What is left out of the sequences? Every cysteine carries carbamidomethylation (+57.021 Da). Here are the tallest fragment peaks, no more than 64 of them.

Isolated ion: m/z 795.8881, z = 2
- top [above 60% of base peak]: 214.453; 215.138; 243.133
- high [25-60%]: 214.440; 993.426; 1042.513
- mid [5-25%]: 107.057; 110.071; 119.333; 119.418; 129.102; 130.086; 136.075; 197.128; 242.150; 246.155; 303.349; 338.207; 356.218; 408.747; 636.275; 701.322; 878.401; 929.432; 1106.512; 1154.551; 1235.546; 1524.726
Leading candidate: ELLEIDLEQM[+15.9949]DAR
Match probability: 0.99
Modifications: oxidation on M10; Molecular formula: C66H111N17O26S; Theoretical neutral mass: 1589.7607 Da; Precursor mass error: +0.6 ppm; Matched intensity: 57%; Cleavages seen: 7 of 12; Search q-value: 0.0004; Protein match: Motility protein A-flagellar motor component (NAMH_1162, B9LAA0); Protein positions: 126-138; Residues the ladder does not order: E1-L2, L7-E8, Q9-D11, A12-R13
Marked peaks: 215.138 is a2; 243.133 is b2; 246.155 is y2; 338.207 is b3-H2O; 356.218 is b3; 636.275 is y5; 701.322 is y6-CH4SO; 878.401 is y7; 929.432 is y8-CH4SO; 993.426 is y8; 1042.513 is y9-CH4SO; 1106.512 is y9; 1235.546 is y10

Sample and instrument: This one is from Nautilia sp. PV-1. Enzyme: trypsin. Tandem mass spectra were obtained on Q Exactive HF.